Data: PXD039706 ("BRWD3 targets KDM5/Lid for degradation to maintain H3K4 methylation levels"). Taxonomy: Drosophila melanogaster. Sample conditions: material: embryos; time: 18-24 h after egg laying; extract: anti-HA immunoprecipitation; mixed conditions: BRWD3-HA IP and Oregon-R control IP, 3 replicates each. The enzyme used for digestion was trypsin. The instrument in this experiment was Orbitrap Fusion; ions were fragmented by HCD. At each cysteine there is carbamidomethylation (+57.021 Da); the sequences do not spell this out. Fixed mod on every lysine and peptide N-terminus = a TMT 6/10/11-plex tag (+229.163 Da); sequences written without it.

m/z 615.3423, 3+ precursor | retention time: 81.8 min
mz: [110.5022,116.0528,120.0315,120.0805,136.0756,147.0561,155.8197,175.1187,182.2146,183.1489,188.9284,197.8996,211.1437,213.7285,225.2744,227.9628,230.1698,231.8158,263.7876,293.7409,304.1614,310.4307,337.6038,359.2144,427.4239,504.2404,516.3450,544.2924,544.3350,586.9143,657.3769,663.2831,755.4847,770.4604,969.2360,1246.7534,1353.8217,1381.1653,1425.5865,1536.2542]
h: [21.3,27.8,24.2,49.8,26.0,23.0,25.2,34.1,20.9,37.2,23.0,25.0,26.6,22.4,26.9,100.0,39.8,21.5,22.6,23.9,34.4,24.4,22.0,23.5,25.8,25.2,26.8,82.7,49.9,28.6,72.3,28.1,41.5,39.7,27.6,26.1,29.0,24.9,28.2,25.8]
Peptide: QEGLIPLNFVAEER
Estimated confidence: strong, 90%
Modified residues: only the fixed ones
Chemical formula: C80[13C]4H135N20[15N]O25
Mass error: +0.4 ppm
Cleavages seen: 6 of 13
Protein's organism: Drosophila melanogaster
Observed mass: 1843.005 Da
Fragment assignments:
- 120.0805: imm F
- 175.1187: y1
- 230.1698: cleaved tag
- 304.1614: y2
- 504.2404: y4
- 544.2924: b3
- 657.3769: b4
- 770.4604: b5